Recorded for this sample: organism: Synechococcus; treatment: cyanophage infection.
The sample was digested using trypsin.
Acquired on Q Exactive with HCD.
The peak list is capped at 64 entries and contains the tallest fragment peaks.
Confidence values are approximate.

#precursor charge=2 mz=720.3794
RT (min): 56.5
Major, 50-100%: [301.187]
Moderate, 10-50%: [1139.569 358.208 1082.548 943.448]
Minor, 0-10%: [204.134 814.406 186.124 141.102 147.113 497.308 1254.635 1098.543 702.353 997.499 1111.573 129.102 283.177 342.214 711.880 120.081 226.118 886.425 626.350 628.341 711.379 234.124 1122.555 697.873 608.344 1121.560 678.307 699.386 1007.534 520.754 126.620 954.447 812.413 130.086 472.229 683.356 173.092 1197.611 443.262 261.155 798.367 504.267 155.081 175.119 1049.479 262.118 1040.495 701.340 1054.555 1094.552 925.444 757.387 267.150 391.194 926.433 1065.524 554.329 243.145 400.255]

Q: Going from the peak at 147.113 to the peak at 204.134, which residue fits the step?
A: Peak-to-peak difference 57.021; matches glycine (G), residue mass 57.021.

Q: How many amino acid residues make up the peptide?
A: Its length is 15 residues.

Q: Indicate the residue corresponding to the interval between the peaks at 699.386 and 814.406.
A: The gap comes to 115.020. The residue that fits is aspartate (D), residue mass 115.027.

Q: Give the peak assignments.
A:
147.113  y1+ +K
204.134  y2+ +G
301.187  y3+ +P
400.255  y4+ +V
497.308  y5+ +P
626.350  y6+ +E
812.413  y8+ +AD
997.499  y10+ +GQ
1098.543  y11+ +T
1197.611  y12+ +V
1254.635  y13+ +G
186.124  b2+ +GK
243.145  b3+ +G
342.214  b4+ +V
443.262  b5+ +T
628.341  b7+ +GQ
699.386  b8+ +A
814.406  b9+ +D
943.448  b10+ +E
472.229  b10++
1040.495  b11+ +P
520.754  b11++
1139.569  b12+ +V
129.102  y1-H2O+
130.086  y1-NH3+
283.177  y3-H2O+
608.344  y6-H2O+
683.356  y14-NH3++
226.118  b3-NH3+
925.444  b10-H2O+
1121.560  b12-H2O+
1111.573  a12+
711.379  parent-H2O++
155.081  int PG
711.880  parent-H2O++ M+1
1122.555  b12-H2O+ M+1

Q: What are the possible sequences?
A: GKGVTGQADEPVPGK [very high, 99%]

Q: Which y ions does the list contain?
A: y1, y2, y3, y4, y5, y6, y8, y10, y11, y12 and y13.

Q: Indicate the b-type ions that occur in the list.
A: b2, b3, b4, b5, b7, b8, b9, b10, b11 and b12.

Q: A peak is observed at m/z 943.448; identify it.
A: Ion: b10+. m/z: 943.448. Corresponds to the first 10 residues (GKGVTGQADE), charge 1+.

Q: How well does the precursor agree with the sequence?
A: Calc. m/z 720.3781, error +1.8 ppm.